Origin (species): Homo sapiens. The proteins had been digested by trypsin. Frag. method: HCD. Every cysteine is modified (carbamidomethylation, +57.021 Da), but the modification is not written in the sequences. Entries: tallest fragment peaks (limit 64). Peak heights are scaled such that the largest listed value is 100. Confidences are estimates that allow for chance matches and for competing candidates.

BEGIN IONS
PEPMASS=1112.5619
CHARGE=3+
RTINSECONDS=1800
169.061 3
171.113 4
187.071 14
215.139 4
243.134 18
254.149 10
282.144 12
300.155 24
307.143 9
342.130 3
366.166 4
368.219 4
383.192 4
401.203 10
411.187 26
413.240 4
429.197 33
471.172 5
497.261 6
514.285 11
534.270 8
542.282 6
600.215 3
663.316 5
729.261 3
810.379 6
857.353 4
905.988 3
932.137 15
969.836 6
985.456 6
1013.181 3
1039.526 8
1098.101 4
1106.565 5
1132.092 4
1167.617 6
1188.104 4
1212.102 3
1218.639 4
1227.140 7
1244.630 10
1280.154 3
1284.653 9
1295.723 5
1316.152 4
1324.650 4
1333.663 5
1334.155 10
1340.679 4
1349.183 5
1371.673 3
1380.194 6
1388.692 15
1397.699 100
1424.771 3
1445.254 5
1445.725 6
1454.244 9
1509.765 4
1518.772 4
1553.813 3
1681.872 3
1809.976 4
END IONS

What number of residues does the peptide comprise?
A total of 27 residues.

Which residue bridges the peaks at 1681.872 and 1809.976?
The peaks are 128.104 apart, matching lysine (K) with residue mass 128.095.

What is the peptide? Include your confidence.
EGLELPEDEEEKKKQEEKKTKFENLCK
Probability: 0.99

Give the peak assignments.
307.143 (y2), 534.270 (y4), 663.316 (y5), 810.379 (y6), 1039.526 (y8), 1167.617 (y9), 1295.723 (y10), 1424.771 (y11), 1553.813 (y12), 1681.872 (y13), 1809.976 (y14), 1098.101 (y17++), 1227.140 (y19++), 1284.653 (y20++), 1349.183 (y21++), 1397.699 (y22++), 1454.244 (y23++), 1518.772 (y24++), 187.071 (b2), 300.155 (b3), 429.197 (b4), 542.282 (b5), 1218.639 (y19-NH3++), 1340.679 (y21-NH3++), 1388.692 (y22-H2O++), 1445.254 (y23-H2O++), 1445.725 (y23-NH3++), 1509.765 (y24-H2O++), 169.061 (b2-H2O), 282.144 (b3-H2O), 411.187 (b4-H2O), 401.203 (a4), 514.285 (a5), 1106.565 (p-H2O+++), 171.113 (GL internal), 215.139 (LE-CO internal), 243.134 (LE internal), 342.130 (PED internal), 413.240 (GLEL internal), 471.172 (PEDE internal), 600.215 (PEDEE internal), 729.261 (PEDEEE internal)

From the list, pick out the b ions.
b2, b3, b4 and b5.

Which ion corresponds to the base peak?
The peak at m/z 1397.699 comes from y22++, that is, the last 22 residues (PEDEEEKKKQEEKKTKFENLCK), charge 2+.

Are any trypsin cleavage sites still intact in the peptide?
6 altogether: after K12, K13, K14, K18, K19 and K21.

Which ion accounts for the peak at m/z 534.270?
The peak at m/z 534.270 is y4: the last 4 residues (NLCK), charge 1+.